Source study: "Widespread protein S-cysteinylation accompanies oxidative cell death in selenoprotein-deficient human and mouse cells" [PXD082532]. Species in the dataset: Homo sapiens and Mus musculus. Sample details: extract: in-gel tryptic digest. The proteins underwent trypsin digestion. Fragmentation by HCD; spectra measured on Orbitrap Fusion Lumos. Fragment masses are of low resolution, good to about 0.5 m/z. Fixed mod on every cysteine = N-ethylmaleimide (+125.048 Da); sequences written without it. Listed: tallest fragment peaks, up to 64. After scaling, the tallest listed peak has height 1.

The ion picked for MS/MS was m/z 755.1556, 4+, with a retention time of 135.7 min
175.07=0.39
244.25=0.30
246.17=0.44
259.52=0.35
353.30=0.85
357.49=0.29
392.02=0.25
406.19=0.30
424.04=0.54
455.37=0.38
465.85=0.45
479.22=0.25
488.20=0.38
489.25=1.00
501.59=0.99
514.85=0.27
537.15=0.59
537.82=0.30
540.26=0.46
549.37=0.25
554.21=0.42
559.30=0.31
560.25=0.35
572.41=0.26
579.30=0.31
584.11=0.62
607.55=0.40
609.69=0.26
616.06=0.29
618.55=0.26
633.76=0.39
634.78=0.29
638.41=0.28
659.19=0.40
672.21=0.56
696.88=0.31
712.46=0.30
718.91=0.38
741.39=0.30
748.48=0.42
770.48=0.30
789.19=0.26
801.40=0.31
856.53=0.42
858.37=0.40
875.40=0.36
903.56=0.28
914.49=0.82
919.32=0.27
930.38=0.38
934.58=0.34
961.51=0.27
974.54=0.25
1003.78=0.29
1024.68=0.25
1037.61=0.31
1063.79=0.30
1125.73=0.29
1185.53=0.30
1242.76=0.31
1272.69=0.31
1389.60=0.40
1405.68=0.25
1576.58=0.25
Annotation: y1 +R 175.07, y2 +A 246.17, y5 +GNA 488.20, y6 +A 559.30, y7 +L 672.21, y8 +E 801.40, y9 +L 914.49, b4 353.30, b5 +A 424.04, b9 930.38, b15 1576.58, b15++ 789.19, b5-H2O 406.19
Rank 1: (+26)-IGVGAPVYM(ox)AAVLEYLTAEILELAGNAAR (35%)